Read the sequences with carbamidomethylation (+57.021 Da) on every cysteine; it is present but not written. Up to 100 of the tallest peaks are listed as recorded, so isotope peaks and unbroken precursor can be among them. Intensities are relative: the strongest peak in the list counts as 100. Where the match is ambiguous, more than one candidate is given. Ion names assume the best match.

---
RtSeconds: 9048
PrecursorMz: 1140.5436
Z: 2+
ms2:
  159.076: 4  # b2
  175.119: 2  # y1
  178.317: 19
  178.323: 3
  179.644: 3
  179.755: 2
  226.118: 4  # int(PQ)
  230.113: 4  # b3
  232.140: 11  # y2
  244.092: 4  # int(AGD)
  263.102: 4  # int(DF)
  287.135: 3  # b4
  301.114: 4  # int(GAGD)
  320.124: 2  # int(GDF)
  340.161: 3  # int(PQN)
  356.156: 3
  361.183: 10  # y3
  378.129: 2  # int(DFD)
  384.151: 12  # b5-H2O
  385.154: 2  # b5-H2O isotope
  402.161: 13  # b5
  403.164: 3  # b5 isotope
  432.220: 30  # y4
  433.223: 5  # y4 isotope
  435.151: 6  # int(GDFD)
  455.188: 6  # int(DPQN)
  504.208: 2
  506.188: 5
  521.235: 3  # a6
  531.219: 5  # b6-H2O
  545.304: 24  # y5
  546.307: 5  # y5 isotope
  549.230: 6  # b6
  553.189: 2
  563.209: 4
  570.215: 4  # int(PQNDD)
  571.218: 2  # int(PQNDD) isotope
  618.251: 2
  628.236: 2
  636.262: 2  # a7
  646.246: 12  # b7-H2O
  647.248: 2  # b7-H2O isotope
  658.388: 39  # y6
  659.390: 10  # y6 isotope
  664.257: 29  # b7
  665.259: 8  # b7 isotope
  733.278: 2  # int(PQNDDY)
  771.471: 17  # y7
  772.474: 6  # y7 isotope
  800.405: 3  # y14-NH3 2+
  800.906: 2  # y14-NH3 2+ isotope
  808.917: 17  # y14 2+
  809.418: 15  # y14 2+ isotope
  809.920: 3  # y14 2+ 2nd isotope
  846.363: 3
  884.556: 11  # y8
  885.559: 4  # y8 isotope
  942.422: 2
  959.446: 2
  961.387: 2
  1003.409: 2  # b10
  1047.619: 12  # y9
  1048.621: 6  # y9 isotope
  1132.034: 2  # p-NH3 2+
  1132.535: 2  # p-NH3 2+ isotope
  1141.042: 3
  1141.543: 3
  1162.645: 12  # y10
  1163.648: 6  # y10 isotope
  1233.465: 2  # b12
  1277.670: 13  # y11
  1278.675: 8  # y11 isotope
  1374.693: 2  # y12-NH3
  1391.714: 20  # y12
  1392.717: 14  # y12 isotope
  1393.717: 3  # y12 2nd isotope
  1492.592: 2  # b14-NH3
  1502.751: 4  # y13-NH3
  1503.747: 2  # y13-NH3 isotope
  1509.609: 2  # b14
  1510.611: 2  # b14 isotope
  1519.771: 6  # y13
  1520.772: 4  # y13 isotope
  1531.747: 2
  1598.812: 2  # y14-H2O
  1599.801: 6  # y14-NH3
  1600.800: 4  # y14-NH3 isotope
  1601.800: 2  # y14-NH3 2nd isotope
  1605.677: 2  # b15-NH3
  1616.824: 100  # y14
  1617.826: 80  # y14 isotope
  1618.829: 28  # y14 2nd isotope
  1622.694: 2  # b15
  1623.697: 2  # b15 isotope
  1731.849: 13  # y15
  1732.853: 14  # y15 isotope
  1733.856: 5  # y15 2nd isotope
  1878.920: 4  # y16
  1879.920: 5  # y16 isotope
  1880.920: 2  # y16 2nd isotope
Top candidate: TGAGDFDPQNDDYLILLAEGR (99%)
Molecular formula: C99H150N26O36 | Precursor mass error: +0.9 ppm | Observed mass: 2279.073 Da | Order not shown by the fragments: T1-G2

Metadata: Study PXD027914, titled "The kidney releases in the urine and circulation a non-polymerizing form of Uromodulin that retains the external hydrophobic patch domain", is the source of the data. Digested with trypsin. Fragmentation type: HCD.